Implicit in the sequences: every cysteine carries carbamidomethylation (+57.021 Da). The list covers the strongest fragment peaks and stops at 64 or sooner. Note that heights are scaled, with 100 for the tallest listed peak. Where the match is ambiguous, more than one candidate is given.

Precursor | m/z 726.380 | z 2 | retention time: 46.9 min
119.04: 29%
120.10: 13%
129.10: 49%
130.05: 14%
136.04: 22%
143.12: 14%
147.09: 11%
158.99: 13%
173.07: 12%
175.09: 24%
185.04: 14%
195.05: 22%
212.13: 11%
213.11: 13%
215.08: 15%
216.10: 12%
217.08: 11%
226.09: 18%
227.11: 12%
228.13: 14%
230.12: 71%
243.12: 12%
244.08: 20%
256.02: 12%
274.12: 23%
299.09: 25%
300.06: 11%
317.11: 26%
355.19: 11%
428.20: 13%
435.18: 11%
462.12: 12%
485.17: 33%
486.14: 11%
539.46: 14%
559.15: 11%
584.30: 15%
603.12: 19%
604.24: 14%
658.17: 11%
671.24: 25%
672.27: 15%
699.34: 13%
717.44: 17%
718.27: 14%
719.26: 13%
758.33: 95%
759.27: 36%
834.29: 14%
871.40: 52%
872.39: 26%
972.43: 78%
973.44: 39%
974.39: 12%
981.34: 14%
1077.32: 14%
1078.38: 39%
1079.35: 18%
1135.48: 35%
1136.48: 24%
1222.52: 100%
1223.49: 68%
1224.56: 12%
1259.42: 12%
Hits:
1. TQSYTISSVGGPVR | 99%
Mods: none
Formula: C62H102N18O22
Theoretical neutral mass: 1450.7416 Da
Intensity explained: 59%
Bonds covered: 11 of 13
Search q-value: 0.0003
Measured neutral mass: 1450.745 Da
Order not fixed by the main ion series: T1-Q2, G11-P12
Fragment ions: y12 at 1222.52 | y8 at 758.33 | y10 at 972.43 | b2 at 230.12 | y12 isotope at 1223.49 | y9 at 871.40 | y10 isotope at 973.44 | y8 isotope at 759.27 | y11 at 1135.48 | y5 at 485.17 | b3 at 317.11 | y9 isotope at 872.39 | y7 at 671.24 | b3-H2O at 299.09 | y11 isotope at 1136.48 | y1 at 175.09 | y2 at 274.12 | imm. Y at 136.04 | prec-H2O++ at 717.44 | y6 at 584.30 | y4 at 428.20 | b4-H2O at 462.12 | y2-H2O at 256.02 | y5 isotope at 486.14

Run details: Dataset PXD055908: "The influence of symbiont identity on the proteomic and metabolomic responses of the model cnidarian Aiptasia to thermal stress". The sample was sourced from Exaiptasia diaphana. Conditions of this sample: material: host tissue fraction (symbionts removed). Protein digestion was performed with trypsin. Instrument = Orbitrap Fusion Lumos; fragmentation = HCD. Fragments were measured at unit resolution, so match them within 0.5 m/z.